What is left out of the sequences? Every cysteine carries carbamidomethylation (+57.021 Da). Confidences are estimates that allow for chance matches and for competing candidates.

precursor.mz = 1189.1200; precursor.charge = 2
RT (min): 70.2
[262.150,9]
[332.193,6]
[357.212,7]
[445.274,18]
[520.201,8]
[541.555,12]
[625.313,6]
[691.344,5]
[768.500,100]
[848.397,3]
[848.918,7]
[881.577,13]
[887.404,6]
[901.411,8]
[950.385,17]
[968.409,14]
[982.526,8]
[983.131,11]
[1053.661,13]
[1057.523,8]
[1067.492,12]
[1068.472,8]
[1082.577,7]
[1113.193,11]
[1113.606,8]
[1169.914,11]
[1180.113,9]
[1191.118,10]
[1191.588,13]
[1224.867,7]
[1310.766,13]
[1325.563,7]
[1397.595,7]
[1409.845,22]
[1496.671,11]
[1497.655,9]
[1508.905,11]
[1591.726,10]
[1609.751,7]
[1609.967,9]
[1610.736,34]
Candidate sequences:
#1 DAGFETM[+15.9949]TVVQEATLPIILQGK	90%
Molecular formula: C105H173N25O35S
Mass error: +0.3 ppm
Explained intensity: 57%
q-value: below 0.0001
Neutral mass: 2376.225 Da
Stretches of unproven order: D1-E5, T6-M7, Q11-E12, A13-T14, P16-I18, Q20-K22
Annotated peaks: 332.193: y3 | 445.274: y4 | 520.201: b5 | 768.500: y7 | 881.577: y8 | 950.385: b9-H2O | 968.409: b9 | 1053.661: y10 | 1067.492: b10 | 1180.113: parent-H2O^2 | 1310.766: y12 | 1409.845: y13 | 1496.671: b14 | 1508.905: y14 | 1591.726: b15-H2O | 1609.751: b15 | 1609.967: y15

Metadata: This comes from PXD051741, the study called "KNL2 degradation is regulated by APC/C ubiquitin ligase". Source species: Arabidopsis thaliana. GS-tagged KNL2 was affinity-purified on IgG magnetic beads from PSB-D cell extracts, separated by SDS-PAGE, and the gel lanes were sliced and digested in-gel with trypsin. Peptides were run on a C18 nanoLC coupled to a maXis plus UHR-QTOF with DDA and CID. Recorded for this sample: extract: IgG bead affinity purification, in-gel tryptic digest. Peptides were produced with trypsin as the protease. The mass spectrometer used for acquisition was maXis.